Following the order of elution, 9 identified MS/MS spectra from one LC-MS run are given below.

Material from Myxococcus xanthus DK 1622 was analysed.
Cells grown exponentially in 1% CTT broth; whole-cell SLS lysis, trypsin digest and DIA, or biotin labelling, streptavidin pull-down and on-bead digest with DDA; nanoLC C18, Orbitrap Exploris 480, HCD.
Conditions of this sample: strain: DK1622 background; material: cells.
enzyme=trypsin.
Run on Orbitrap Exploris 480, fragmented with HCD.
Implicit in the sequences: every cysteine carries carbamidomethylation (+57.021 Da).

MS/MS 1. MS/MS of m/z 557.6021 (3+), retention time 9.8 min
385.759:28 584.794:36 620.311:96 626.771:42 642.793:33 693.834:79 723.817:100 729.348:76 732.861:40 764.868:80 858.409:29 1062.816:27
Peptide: AAAAM(+15.99)AAEGREPPQER - 0.90
Modifications: oxidation on M5
Formula: C67H111N23O25S
Precursor neutral mass: 1669.784 Da
Fragment assignments: 584.794 y10 2+; 620.311 y11 2+; 693.834 y12 2+; 729.348 y13 2+; 764.868 y14 2+

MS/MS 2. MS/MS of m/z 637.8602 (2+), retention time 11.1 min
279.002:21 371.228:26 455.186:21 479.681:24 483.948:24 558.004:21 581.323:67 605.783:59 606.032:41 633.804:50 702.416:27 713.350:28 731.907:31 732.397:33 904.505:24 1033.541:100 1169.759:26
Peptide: LKEAMLNEAKK - 0.90
Modifications: none
Formula: C55H99N15O17S
Precursor neutral mass: 1273.706 Da
Fragment assignments: 371.228 b3; 581.323 y10 2+; 702.416 y6; 904.505 y8; 1033.541 y9

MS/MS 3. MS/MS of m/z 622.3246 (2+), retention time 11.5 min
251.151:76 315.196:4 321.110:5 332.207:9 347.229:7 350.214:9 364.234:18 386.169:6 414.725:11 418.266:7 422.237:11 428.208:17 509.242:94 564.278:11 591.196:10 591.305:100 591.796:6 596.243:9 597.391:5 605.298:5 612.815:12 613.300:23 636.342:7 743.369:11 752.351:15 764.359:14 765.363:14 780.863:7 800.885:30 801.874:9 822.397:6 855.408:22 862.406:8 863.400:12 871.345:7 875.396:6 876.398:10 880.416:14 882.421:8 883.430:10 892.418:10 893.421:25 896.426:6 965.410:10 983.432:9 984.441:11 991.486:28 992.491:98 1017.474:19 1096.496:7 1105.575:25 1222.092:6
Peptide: LIHQNTDFQK - 0.90
Modifications: none
Formula: C55H86N16O17
Precursor neutral mass: 1242.635 Da
Fragment assignments: 364.234 b3; 422.237 y3; 509.242 y8 2+; 752.351 y6; 822.397 b7; 862.406 y7-H2O; 863.400 y7-NH3; 880.416 y7; 1017.474 y8
Likely co-fragmented peptide: HIVQGCEASLK/2 at m/z 621.32, with 251.151 b2; 347.229 y3; 418.266 y4; 764.359 y7; 892.418 y8; 991.486 y9

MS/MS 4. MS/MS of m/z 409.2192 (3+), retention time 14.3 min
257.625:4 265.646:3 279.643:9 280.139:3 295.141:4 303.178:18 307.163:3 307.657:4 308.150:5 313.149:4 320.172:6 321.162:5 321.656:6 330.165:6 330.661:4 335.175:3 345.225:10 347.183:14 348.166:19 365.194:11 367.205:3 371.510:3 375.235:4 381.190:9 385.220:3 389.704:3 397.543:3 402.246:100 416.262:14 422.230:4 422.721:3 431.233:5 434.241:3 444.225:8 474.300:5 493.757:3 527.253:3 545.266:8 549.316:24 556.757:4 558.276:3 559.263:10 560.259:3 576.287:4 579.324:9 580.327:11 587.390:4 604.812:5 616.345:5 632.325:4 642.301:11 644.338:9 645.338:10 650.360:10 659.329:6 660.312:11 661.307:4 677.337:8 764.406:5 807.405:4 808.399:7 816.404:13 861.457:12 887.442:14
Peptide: QVHPNTFGVAR - 0.99
Modifications: none
Formula: C54H84N18O15
Precursor neutral mass: 1224.636 Da
Fragment assignments: 279.643 b5-H2O 2+; 295.141 internal PNT-H2O; 313.149 internal PNT; 330.165 b6-H2O 2+; 330.661 b6-NH3 2+; 345.225 y3; 347.183 b3-H2O; 348.166 b3-NH3; 365.194 b3; 385.220 y4-NH3; 402.246 y4; 422.230 y8-H2O 2+; 422.721 y8-NH3 2+; 431.233 y8 2+; 549.316 y5; 558.276 b5-H2O; 559.263 b5-NH3; 576.287 b5; 650.360 y6; 659.329 b6-H2O; 660.312 b6-NH3; 677.337 b6; 764.406 y7; 861.457 y8
Likely co-fragmented peptide: ERATSVYLAGR/3 at m/z 408.22, with 303.178 y3; 416.262 y4; 545.266 b5; 579.324 y5; 644.338 b6; 807.405 b7

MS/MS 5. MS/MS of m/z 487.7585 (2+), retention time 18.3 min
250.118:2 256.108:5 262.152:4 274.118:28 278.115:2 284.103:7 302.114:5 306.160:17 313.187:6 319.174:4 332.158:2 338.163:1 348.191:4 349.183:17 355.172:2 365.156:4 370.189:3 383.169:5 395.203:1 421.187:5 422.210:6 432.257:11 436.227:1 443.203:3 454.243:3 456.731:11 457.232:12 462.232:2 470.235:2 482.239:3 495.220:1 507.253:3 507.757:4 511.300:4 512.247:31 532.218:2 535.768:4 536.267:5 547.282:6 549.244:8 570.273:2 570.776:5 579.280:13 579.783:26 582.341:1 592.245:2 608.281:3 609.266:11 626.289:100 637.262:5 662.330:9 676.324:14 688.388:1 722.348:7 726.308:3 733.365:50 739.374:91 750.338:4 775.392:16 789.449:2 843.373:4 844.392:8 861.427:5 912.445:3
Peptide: LQALQDMR - 0.99
Modifications: none
Formula: C40H71N13O13S
Precursor neutral mass: 973.502 Da
Fragment assignments: 306.160 y2; 313.187 b3; 421.187 y3; 422.210 y7-H2O 2+; 532.218 y4-NH3; 549.244 y4; 662.330 y5; 733.365 y6; 844.392 y7-NH3; 861.427 y7
Likely co-fragmented peptide: DWSGTHVEDLGSR/3 at m/z 486.89, with 262.152 y2; 302.114 b2; 319.174 y3; 432.257 y4; 547.282 y5; 676.324 y6; 775.392 y7

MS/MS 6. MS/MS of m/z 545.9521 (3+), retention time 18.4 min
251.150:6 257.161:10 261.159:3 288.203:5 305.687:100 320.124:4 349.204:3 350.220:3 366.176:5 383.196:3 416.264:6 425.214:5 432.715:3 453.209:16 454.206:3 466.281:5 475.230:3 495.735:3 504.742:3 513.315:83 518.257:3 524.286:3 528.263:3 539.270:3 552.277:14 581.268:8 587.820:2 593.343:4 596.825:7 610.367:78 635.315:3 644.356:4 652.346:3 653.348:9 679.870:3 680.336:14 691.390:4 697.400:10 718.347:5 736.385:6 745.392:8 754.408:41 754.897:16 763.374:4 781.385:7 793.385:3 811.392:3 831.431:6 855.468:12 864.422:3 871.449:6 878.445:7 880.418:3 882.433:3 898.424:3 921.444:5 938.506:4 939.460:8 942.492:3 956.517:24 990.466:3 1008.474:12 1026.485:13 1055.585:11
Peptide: GASDLHVTTGSPPQLR - 0.99
Modifications: none
Formula: C69H114N22O24
Precursor neutral mass: 1634.834 Da
Fragment assignments: 251.150 internal LH; 257.161 y4 2+; 288.203 y2; 305.687 y5 2+; 349.204 y6 2+; 350.220 internal LHV; 366.176 internal DLH; 416.264 y3; 432.715 b9-H2O 2+; 453.209 internal SDLH; 504.742 b11-H2O 2+; 513.315 y4; 581.268 b6; 587.820 y11-H2O 2+; 593.343 y5-NH3; 596.825 y11 2+; 610.367 y5; 644.356 y12-H2O 2+; 652.346 a7; 680.336 b7; 697.400 y6; 745.392 y14-H2O 2+; 763.374 b8-H2O; 781.385 b8; 855.468 y8; 864.422 b9-H2O; 882.433 b9; 921.444 b10-H2O; 938.506 y9-H2O; 939.460 b10; 956.517 y9; 1008.474 b11-H2O; 1026.485 b11; 1055.585 y10

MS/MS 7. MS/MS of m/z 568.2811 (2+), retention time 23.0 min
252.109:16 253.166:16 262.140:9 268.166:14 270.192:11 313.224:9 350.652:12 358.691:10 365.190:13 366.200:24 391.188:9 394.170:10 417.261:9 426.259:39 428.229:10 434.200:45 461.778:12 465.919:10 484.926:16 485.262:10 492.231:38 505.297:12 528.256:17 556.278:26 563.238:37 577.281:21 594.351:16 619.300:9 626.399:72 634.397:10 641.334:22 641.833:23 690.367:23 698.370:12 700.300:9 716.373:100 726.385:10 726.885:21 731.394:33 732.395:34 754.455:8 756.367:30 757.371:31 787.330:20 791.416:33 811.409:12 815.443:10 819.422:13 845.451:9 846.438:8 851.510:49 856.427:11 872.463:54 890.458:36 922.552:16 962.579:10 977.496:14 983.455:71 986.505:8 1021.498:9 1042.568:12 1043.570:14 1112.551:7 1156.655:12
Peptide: GTWTLSVEDK - 0.90
Modifications: none
Formula: C50H78N12O18
Precursor neutral mass: 1134.548 Da
Fragment assignments: 262.140 y2; 577.281 y5; 690.367 y6; 791.416 y7; 856.427 b8-H2O; 977.496 y8
Likely co-fragmented peptide: IRFPSDVGLGIKPVSHEGSDR/4 at m/z 567.30, with 270.192 b2; 417.261 b3; 434.200 y4; 700.300 y6; 716.373 b6; 787.330 y7; 815.443 b7; 872.463 b8; 983.455 y9; 1042.568 b10

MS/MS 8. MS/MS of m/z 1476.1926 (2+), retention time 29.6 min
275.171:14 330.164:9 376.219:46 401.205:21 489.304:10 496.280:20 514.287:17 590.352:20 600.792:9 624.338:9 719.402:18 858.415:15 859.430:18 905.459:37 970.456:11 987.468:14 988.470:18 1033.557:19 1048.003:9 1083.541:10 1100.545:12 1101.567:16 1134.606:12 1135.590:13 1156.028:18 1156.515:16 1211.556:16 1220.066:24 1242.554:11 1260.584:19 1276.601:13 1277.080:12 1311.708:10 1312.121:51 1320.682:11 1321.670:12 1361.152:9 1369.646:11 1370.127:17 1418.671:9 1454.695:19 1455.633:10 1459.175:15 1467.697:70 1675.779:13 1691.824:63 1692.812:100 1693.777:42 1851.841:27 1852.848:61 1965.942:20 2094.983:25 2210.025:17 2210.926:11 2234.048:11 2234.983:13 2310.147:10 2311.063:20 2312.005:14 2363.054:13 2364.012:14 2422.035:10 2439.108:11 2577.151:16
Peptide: TLDALQTDELCPCNWTKGEETLTQK - 0.99
Modifications: only the fixed ones
Formula: C124H199N33O46S2
Precursor neutral mass: 2950.371 Da
Fragment assignments: 275.171 y2; 330.164 b3; 376.219 y3; 401.205 b4; 489.304 y4; 496.280 b5-H2O; 514.287 b5; 590.352 y5; 624.338 b6-H2O; 719.402 y6; 858.415 b8; 905.459 y8; 987.468 b9; 1033.557 y9; 1083.541 b10-NH3; 1100.545 b10; 1134.606 y10; 1242.554 b11-H2O; 1260.584 b11; 1320.682 y11; 1467.697 precursor-NH3 2+; 1691.824 y14; 1851.841 y15

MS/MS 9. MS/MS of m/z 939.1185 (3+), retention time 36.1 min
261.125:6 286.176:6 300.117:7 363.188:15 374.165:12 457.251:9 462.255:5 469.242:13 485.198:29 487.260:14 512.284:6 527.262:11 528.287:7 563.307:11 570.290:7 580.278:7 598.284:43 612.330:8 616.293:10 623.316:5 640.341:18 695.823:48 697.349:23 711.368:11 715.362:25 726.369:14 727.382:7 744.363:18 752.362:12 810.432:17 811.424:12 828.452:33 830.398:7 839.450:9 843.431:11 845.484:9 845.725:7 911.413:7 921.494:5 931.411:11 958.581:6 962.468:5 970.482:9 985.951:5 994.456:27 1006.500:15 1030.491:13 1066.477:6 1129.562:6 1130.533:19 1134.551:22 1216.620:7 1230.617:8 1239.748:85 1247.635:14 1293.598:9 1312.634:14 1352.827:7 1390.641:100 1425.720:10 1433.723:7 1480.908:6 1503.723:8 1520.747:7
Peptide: TGGATVEVIPSDGQLPYCMLYTVSEK - 0.99
Modifications: only the fixed ones
Formula: C123H195N29O42S2
Precursor neutral mass: 2814.334 Da
Fragment assignments: 261.125 internal PY; 300.117 internal PSD; 363.188 y3; 462.255 y4; 469.242 b6-H2O; 485.198 internal PSDGQ; 563.307 y5; 598.284 b7-H2O; 616.293 b7; 695.823 y11 2+; 697.349 b8-H2O; 715.362 b8; 726.369 y6; 752.362 y12 2+; 810.432 b9-H2O; 828.452 b9; 839.450 y7; 970.482 y8; 985.951 y17-NH3 2+; 994.456 y17 2+; 1130.533 y9; 1293.598 y10; 1312.634 b14; 1390.641 y11; 1425.720 b15; 1503.723 y12
Likely co-fragmented peptide: TLAASWLQYVSEAGPGAR/2 at m/z 938.98, with 286.176 b3; 457.251 y5; 528.287 y6; 744.363 y8; 843.431 y9; 1006.500 y10; 1134.551 y11; 1247.635 y12; 1433.723 y13; 1520.747 y14